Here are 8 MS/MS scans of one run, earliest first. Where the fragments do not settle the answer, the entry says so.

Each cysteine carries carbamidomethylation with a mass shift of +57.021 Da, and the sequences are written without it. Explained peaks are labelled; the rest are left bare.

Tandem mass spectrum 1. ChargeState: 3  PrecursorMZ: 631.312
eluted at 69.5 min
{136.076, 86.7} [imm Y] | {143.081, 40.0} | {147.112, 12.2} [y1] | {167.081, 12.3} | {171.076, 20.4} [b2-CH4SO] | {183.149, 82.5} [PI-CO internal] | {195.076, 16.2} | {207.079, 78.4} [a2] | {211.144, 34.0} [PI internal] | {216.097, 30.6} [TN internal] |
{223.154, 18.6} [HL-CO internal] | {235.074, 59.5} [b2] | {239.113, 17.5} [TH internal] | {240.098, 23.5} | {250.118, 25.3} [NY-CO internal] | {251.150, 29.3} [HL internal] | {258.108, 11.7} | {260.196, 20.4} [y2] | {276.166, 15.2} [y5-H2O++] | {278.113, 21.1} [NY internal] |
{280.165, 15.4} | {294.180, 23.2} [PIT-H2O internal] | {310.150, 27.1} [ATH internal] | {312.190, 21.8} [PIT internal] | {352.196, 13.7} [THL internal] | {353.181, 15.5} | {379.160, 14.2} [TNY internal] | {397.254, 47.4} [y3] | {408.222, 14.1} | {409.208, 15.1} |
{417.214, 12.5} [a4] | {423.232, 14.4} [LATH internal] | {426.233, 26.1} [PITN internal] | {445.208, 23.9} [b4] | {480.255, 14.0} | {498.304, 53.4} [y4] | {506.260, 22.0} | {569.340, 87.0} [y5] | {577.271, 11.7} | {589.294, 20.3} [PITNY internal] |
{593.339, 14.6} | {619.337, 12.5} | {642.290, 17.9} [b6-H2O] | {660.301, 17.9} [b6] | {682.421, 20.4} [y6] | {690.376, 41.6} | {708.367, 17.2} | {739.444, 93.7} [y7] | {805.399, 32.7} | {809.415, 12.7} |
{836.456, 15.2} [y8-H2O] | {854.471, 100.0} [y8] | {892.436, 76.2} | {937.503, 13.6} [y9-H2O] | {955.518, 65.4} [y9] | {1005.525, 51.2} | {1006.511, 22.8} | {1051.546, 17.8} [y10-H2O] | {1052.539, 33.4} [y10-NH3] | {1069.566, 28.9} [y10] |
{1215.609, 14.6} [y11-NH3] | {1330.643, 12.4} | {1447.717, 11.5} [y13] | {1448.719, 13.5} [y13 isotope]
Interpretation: M(+15.99)SPITNYNTN(+0.98)GLATHLK
How sure: 0.99
Modifications: oxidation on M1 and deamidation on N10 | Elemental formula: C81H130N22O28S | Monoisotopic mass: 1890.9146 Da | Intensity explained: 73% | Bond coverage: 13 of 16 | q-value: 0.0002 | Order not fixed by the main ion series: M1-S2, P3-I4, T5-N6

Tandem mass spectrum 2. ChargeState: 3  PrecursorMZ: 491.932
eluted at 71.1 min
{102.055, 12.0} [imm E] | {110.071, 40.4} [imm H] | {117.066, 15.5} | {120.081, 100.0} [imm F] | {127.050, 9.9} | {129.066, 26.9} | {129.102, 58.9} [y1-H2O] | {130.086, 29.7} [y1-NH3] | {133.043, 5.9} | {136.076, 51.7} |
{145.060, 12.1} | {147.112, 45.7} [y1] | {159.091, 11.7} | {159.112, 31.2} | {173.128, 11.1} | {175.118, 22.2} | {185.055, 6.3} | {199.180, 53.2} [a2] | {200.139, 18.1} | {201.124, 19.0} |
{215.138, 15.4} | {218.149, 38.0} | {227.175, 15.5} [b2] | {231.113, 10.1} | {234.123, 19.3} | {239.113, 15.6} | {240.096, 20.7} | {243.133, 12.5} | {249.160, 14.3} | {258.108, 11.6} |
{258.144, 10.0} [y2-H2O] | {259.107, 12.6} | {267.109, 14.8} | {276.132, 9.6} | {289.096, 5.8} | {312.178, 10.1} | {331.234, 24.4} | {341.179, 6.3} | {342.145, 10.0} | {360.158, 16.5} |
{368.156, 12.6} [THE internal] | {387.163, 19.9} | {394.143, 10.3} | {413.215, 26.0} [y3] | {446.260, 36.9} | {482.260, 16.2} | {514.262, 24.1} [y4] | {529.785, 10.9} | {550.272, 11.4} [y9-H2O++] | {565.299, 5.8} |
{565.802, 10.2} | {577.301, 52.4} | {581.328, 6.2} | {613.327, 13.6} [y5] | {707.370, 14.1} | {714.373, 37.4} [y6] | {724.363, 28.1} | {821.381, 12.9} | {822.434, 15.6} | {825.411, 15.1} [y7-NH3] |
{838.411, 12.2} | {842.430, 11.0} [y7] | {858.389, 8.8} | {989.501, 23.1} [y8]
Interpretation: ILEQFQTVTHEK isolated at M+1
How sure: 0.99
Modifications: none | Elemental formula: C66H105N17O21 | Monoisotopic mass: 1471.7671 Da | Intensity explained: 41% | Bond coverage: 8 of 11 | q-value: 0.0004 | From protein: ABC-type glutathione-S-conjugate transporter (MEDL_3617, A0A8S3PYI9) | Protein's organism: Mytilus edulis | Order not fixed by the main ion series: E3-Q4, H10-E11

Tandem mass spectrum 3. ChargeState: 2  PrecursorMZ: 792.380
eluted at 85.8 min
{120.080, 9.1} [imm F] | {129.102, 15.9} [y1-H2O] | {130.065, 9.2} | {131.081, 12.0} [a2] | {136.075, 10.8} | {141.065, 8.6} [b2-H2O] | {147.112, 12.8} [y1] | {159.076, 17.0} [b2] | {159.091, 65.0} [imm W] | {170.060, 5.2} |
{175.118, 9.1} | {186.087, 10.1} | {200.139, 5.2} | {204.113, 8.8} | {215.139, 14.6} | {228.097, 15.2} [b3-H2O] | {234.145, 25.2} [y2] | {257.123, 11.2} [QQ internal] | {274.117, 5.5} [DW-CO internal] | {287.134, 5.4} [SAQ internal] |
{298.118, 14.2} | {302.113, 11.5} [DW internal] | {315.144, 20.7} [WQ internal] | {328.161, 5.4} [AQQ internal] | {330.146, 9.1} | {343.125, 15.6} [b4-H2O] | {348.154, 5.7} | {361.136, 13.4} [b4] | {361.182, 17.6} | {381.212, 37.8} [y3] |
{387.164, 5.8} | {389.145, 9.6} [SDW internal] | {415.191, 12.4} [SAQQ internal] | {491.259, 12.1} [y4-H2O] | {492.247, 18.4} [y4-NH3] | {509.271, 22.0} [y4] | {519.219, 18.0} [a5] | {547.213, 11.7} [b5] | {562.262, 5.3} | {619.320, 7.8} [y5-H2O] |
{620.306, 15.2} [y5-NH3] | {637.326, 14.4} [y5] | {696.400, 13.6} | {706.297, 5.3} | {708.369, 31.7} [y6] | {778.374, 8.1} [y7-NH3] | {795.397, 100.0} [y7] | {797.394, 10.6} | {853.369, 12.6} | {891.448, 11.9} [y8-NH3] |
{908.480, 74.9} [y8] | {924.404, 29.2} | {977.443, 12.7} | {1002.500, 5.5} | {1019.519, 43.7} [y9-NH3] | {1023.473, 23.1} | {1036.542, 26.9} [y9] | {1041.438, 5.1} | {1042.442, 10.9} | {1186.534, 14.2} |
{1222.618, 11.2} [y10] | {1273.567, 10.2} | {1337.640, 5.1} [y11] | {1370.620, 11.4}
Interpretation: GTSDWQLSAQQFSK isolated at M+1
How sure: 0.99
Modifications: none | Elemental formula: C69H103N19O24 | Monoisotopic mass: 1581.7423 Da | Intensity explained: 72% | Bond coverage: 12 of 13 | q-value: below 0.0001 | From protein: NRCAM (MEDL_4160, A0A8S3Q1P9) | Protein's organism: Mytilus edulis | Order not fixed by the main ion series: G1-T2

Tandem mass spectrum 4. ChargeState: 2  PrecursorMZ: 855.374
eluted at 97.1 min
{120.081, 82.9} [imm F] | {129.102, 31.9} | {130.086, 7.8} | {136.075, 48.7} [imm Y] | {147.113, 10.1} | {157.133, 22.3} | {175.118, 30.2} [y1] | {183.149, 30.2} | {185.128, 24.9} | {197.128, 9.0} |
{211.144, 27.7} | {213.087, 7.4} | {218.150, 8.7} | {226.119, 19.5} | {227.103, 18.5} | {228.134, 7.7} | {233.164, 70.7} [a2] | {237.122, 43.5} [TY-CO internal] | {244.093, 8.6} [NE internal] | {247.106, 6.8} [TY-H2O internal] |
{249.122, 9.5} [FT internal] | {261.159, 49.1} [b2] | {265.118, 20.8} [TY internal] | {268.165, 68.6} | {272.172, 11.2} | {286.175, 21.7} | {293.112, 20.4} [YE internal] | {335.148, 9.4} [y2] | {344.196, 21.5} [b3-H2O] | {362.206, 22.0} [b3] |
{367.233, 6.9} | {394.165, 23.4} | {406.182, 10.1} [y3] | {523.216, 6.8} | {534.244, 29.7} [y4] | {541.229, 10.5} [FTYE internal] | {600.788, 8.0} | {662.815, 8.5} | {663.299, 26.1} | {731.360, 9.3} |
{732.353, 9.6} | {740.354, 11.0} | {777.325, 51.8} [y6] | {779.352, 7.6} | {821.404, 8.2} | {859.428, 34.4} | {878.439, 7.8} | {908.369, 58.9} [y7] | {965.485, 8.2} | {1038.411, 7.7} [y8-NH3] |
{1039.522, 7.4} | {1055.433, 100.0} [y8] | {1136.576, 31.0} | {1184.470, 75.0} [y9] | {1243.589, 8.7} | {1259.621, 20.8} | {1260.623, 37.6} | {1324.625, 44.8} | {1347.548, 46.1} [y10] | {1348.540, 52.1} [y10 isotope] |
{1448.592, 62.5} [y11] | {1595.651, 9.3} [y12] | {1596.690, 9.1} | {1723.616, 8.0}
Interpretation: IFTYEFMNEQACR isolated at M+1
How sure: 0.99
Modifications: only the fixed ones | Elemental formula: C75H109N19O23S2 | Monoisotopic mass: 1707.7385 Da | Intensity explained: 59% | Bond coverage: 11 of 12 | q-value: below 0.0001 | From protein: long-chain-fatty-acid--CoA ligase (MEDL_19201, A0A8S3R9D1) | Protein's organism: Mytilus edulis | Order not fixed by the main ion series: N8-E9

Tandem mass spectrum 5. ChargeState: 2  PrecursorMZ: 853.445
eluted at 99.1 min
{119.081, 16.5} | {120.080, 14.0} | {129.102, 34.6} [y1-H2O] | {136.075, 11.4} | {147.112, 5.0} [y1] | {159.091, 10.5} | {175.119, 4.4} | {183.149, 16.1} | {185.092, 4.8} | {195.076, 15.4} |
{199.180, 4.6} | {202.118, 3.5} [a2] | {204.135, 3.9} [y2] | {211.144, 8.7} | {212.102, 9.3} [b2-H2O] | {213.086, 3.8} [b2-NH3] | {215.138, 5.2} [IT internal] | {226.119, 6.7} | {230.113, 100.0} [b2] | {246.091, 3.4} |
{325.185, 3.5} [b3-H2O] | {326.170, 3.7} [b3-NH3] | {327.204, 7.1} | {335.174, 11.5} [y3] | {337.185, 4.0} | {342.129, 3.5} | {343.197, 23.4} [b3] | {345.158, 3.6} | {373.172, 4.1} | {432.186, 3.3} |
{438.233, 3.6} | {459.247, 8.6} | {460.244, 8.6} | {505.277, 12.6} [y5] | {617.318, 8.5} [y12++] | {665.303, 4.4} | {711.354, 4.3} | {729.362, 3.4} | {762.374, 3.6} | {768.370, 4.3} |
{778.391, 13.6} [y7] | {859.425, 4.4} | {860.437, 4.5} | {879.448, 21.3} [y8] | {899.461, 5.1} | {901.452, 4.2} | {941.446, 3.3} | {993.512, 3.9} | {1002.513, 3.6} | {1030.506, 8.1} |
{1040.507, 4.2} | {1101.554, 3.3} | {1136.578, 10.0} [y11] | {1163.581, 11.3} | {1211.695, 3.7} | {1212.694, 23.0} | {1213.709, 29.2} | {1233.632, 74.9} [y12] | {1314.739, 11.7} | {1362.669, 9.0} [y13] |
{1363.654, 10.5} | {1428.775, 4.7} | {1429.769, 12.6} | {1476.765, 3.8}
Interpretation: TQIEPGSITCLGIMGK isolated at M+1
How sure: 0.90
Modifications: only the fixed ones | Elemental formula: C72H125N19O24S2 | Monoisotopic mass: 1703.8586 Da | Intensity explained: 51% | Bond coverage: 10 of 15 | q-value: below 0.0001 | From protein: peptidyl-tRNA hydrolase (MEDL_49357, A0A8S3U458) | Protein's organism: Mytilus edulis | Order not fixed by the main ion series: T1-Q2, G6-I8, C10-L11, G12-I13

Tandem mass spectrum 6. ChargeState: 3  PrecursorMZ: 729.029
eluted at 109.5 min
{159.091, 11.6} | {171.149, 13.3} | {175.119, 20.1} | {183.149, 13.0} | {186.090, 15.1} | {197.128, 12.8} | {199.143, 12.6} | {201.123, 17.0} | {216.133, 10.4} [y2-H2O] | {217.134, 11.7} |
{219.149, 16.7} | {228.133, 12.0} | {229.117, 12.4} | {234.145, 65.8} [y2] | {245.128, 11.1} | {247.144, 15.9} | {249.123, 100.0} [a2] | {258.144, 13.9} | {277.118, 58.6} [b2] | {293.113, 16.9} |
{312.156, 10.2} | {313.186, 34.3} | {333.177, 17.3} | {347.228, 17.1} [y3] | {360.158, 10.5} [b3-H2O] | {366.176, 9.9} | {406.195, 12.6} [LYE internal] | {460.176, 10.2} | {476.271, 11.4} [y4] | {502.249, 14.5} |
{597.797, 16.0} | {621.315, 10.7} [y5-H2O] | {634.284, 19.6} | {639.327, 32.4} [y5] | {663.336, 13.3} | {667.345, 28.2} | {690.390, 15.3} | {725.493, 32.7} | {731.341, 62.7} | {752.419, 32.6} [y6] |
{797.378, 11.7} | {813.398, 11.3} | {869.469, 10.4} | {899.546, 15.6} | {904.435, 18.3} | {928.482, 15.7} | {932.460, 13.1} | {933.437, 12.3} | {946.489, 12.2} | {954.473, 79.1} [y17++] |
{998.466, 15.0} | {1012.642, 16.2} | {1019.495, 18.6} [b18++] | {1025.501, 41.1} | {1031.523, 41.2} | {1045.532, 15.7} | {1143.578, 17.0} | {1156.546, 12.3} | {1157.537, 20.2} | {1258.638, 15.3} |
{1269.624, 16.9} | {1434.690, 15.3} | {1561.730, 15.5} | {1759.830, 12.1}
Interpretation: FETGNARPAEIDMLYELSK isolated at M+1
How sure: 0.90
Modifications: none | Elemental formula: C96H150N24O32S | Monoisotopic mass: 2183.0569 Da | Intensity explained: 34% | Bond coverage: 7 of 18 | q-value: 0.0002 | From protein: NADH dehydrogenase [ubiquinone] flavoprotein 1, mitochondrial (MEDL_44865, A0A8S3TEM8) | Protein's organism: Mytilus edulis | Order not fixed by the main ion series: F1-E2, T3-M13

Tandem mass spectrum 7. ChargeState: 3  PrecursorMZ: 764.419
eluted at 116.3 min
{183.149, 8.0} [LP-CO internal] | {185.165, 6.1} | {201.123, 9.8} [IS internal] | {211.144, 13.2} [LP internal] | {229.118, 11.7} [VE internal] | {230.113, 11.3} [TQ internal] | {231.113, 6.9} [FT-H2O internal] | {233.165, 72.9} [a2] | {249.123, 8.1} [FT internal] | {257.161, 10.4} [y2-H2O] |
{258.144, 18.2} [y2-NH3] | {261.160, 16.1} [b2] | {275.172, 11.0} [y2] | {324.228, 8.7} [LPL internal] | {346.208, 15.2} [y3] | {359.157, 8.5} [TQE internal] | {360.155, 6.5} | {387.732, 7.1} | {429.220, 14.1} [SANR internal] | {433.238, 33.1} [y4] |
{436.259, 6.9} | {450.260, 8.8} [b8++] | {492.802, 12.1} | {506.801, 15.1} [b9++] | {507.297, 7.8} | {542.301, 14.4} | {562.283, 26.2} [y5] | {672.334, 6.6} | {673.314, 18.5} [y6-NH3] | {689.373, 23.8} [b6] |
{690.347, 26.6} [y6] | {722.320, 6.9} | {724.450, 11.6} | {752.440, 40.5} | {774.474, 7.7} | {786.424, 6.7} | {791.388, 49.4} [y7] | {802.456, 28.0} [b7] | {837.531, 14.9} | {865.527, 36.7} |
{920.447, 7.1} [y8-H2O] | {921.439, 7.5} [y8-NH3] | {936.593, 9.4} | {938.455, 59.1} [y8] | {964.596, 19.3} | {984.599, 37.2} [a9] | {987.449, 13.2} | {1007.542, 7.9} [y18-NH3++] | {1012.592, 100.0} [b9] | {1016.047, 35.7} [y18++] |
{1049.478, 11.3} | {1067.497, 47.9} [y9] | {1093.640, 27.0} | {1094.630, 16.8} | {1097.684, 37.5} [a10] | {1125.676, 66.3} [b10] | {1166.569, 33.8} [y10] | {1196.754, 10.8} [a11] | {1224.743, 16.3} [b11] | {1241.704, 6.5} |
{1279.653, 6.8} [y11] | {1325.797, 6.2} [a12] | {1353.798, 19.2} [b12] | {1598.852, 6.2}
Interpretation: FISANRLPLIVEFTQESAQK
How sure: 0.75

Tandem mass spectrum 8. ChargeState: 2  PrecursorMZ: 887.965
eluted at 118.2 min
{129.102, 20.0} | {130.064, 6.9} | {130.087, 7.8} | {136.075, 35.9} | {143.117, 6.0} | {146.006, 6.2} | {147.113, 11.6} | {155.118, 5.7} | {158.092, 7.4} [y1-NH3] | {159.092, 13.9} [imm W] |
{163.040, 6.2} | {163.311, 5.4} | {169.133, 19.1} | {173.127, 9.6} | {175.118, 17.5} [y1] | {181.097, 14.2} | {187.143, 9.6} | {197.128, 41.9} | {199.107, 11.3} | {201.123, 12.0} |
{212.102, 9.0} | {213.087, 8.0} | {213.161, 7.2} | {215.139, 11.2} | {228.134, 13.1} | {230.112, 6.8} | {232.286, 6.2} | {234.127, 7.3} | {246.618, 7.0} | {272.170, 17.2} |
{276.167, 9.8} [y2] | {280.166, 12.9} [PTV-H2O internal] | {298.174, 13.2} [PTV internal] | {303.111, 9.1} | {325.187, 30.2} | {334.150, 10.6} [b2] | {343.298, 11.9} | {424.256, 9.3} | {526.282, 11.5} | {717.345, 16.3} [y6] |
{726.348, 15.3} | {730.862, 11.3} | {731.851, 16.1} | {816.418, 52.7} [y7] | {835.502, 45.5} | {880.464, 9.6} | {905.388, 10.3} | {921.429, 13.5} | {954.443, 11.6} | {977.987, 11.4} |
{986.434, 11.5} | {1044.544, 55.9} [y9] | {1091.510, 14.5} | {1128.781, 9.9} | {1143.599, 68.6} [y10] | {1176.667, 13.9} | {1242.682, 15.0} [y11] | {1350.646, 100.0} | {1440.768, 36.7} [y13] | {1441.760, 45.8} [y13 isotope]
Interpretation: WFPTVVEVVNPTETR isolated at M+1
How sure: 0.99
Modifications: none | Elemental formula: C82H124N20O24 | Monoisotopic mass: 1772.9097 Da | Intensity explained: 35% | Bond coverage: 8 of 14 | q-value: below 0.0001 | From protein: ADPGK (MEDL_23858, A0A8S3RU46) | Protein's organism: Mytilus edulis | Order not fixed by the main ion series: W1-F2, P3-T4, E7-V8, N10-E13

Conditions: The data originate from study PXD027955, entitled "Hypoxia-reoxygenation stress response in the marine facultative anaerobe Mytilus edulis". The material is from Mytilus edulis. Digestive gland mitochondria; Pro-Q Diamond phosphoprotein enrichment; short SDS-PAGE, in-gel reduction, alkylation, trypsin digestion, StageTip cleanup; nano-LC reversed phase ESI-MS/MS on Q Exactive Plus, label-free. The sample: material: digestive gland mitochondria; extract: phosphoprotein enrichment; treatment: hypoxia-reoxygenation (10 min anoxia, 15 min reoxygenation). The digest was prepared with trypsin.